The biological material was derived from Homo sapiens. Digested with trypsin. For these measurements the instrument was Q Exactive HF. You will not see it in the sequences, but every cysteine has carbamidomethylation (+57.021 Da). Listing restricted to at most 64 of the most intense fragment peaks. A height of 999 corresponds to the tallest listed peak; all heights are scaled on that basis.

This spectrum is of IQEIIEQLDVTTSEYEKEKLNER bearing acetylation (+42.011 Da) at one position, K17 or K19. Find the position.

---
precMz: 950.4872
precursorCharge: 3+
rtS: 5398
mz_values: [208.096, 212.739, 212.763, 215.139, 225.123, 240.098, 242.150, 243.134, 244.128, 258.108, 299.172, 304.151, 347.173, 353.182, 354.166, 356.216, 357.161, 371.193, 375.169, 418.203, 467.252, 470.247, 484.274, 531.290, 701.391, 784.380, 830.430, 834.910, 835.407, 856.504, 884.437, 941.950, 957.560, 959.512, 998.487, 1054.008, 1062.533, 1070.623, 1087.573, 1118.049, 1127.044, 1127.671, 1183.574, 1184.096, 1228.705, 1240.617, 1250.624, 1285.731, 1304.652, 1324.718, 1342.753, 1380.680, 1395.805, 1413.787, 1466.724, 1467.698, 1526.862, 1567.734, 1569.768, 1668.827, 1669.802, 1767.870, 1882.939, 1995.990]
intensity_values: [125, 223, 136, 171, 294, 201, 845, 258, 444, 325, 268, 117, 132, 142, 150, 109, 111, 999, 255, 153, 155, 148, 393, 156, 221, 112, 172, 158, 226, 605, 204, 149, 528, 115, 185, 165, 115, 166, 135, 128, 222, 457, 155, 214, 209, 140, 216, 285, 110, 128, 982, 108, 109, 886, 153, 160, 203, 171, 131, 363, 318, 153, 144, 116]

Compatible with y(5) at 701.391 and y(6) at 830.430: K19. Not compatible: K17. The modified residue is K19: IQEIIEQLDVTTSEYEKEK[+42.0106]LNER.

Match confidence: 0.99
Annotated peaks: 215.139 -> int. EI-28, 225.123 -> b(2)-17, 240.098 -> int. QE-18, 242.150 -> b(2), 243.134 -> int. EI, 258.108 -> int. QE, 353.182 -> b(3)-18, 354.166 -> b(3)-17, 356.216 -> int. EII, 371.193 -> b(3), 418.203 -> y(3), 467.252 -> b(4)-17, 484.274 -> b(4), 531.290 -> y(4), 701.391 -> y(5), 784.380 -> y(12)^2, 830.430 -> y(6), 834.910 -> y(13)^2, 835.407 -> y(13)^2 13C, 884.437 -> y(14)^2, 941.950 -> y(15)^2, 998.487 -> y(16)^2, 1054.008 -> y(17)-17^2, 1062.533 -> y(17)^2, 1087.573 -> y(8), 1118.049 -> y(18)-18^2, 1127.044 -> y(18)^2, 1183.574 -> y(19)^2, 1250.624 -> y(9), 1304.652 -> y(21)^2, 1466.724 -> y(11), 1567.734 -> y(12), 1668.827 -> y(13), 1767.870 -> y(14), 1882.939 -> y(15), 1995.990 -> y(16)
Another precursor seems to contribute: SVGMIAGGTGITPMLQVIR (2+, m/z 951.02): 244.128 -> b(3), 375.169 -> b(4), 856.504 -> y(7), 1228.705 -> y(11), 1285.731 -> y(12), 1342.753 -> y(13), 1413.787 -> y(14), 1526.862 -> y(15)